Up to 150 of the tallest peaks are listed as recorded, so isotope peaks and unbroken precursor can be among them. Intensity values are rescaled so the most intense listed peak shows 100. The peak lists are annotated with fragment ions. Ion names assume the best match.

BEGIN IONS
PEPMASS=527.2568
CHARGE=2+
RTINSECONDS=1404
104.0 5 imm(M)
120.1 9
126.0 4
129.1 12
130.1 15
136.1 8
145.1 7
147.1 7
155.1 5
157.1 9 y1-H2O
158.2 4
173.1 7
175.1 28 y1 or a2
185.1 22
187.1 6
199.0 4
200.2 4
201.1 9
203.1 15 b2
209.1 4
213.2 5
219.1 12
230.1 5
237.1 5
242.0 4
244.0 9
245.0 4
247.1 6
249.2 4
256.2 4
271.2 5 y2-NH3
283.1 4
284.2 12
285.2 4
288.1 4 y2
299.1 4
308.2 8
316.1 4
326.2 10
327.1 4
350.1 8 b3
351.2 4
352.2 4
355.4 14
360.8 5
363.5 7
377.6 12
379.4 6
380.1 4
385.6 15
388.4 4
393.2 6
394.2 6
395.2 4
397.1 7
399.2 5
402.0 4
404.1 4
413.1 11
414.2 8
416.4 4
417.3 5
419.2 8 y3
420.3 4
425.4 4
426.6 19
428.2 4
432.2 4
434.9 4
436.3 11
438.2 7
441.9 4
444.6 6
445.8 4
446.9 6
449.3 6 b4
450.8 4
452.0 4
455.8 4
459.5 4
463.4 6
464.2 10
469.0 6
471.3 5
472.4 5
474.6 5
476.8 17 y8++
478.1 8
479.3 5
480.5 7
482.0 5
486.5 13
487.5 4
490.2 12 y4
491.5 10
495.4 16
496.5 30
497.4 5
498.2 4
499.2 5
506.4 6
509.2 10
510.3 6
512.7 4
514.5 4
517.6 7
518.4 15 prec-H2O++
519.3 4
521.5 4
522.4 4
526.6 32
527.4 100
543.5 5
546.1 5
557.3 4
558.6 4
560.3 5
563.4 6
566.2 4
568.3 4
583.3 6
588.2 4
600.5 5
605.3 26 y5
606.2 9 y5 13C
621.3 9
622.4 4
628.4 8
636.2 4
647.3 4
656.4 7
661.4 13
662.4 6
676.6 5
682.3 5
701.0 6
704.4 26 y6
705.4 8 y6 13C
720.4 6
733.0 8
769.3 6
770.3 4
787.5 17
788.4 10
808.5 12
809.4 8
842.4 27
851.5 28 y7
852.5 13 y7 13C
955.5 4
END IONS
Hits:
* TTM(ox)VDAMLR - 99%
PTMs: oxidation on M3 | Precursor error: -0.4 ppm | Cleavages seen: 7 of 8 | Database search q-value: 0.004 | Taxon: Ruminiclostridium cellulolyticum | Observed mass: 1052.499 Da | Residues whose order the peaks leave open: L8-R9

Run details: Recorded for this sample: organism: Ruminiclostridium cellulolyticum + Desulfovibrio vulgaris + Methanospirillum hungatei + Methanosaeta concilii; strain: H10 + Hildenborough + JF-1 + GP6; material: cells (quad-culture cell pellet); medium: modified VM medium with 10 g/L cellulose. Digested with trypsin. The spectra come from LTQ Orbitrap Elite, and fragmentation was by HCD. Expect fragment mass errors of up to 0.5 m/z.